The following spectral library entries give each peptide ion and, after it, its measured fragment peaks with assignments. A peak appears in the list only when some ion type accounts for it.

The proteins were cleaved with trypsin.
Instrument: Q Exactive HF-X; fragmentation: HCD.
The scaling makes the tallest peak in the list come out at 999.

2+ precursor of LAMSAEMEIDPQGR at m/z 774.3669
{104.054, 245} = Imm-M
{175.121, 152} = y(1)+
{185.131, 299} = b(2)+
{232.143, 282} = y(2)+
{457.257, 999} = y(4)+
{572.284, 286} = y(5)+
{685.377, 241} = y(6)+
{814.416, 279} = y(7)+
{945.456, 405} = y(8)+
{1074.498, 308} = y(9)+
{1145.542, 202} = y(10)+
{1232.571, 265} = y(11)+
Assignment confidence: 0.90

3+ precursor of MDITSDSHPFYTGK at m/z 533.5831
{104.055, 440} = Imm-M
{110.073, 140} = Imm-H
{120.082, 999} = Imm-F
{129.104, 290} = y(1)-H2O+
{130.088, 144} = y(1)-NH3+
{136.077, 125} = Imm-Y
{147.115, 251} = y(1)+
{187.146, 278} = internal IT-CO
{201.126, 302} = internal DI-CO
{204.137, 156} = y(2)+
{215.142, 148} = internal IT
{219.082, 174} = a(2)+
{225.101, 87} = internal SH
{229.121, 96} = internal DI
{247.078, 386} = b(2)+
{305.186, 139} = y(3)+
{468.250, 82} = y(4)+
{569.769, 165} = y(10)++
{620.293, 339} = y(11)++
{676.835, 78} = y(12)++
{712.375, 468} = y(6)+
{734.351, 84} = y(13)++
{1138.530, 107} = y(10)+
{1239.577, 76} = y(11)+
Assignment confidence: 0.99

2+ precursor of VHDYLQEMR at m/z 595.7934
{110.073, 416} = Imm-H
{136.077, 157} = Imm-Y
{209.143, 179} = a(2)+
{237.138, 622} = b(2)+
{306.163, 189} = y(2)+
{352.165, 184} = b(3)+
{546.257, 739} = y(8)++
{839.419, 317} = y(6)+
{954.447, 999} = y(7)+
Assignment confidence: 0.99

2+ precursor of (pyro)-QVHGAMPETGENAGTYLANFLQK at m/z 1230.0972
{129.104, 46} = y(1)-H2O+
{136.077, 43} = Imm-Y
{147.115, 50} = y(1)+
{257.164, 63} = y(2)-H2O+
{258.147, 84} = y(2)-NH3+
{275.175, 95} = y(2)+
{320.174, 40} = a(3)+
{348.170, 165} = b(3)+
{388.261, 115} = y(3)+
{405.193, 227} = b(4)+
{448.235, 98} = a(5)+
{476.231, 999} = b(5)+
{535.330, 66} = y(4)+
{579.279, 149} = a(6)+
{607.273, 705} = b(6)+
{649.375, 104} = y(5)+
{720.414, 116} = y(6)+
{996.560, 55} = y(8)+
{1036.473, 65} = b(20)++
{1120.476, 54} = b(11)+
{1125.049, 72} = y(21)++
{1154.633, 59} = y(10)+
{1221.103, 46} = p-H2O++
{1221.595, 109} = p-NH3++
{1234.533, 46} = b(12)+
{1305.561, 48} = b(13)+
{1339.718, 43} = y(12)+
{1525.778, 45} = y(14)+
{1852.945, 197} = y(17)+
Assignment confidence: 0.99